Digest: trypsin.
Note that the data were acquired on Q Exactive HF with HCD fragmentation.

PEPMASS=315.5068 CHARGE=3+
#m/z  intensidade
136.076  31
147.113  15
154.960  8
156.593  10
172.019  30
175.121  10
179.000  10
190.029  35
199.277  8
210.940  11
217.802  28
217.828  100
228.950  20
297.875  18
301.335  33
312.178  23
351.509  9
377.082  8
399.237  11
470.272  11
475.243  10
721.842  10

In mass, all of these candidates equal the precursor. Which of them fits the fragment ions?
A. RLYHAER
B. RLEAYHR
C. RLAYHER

Answer B: RLEAYHR. How many b and y ions match? 1 for A, 6 for B and 1 for C.

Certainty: confident
Fragment ions:
| m/z | ion |
|---|---|
| 136.08 | immonium Y |
| 312.18 | y2 |
| 399.24 | b3 |
| 470.27 | b4 |
| 475.24 | y3 |
| 175.12 | y1 |
| 156.59 | y2^2+ |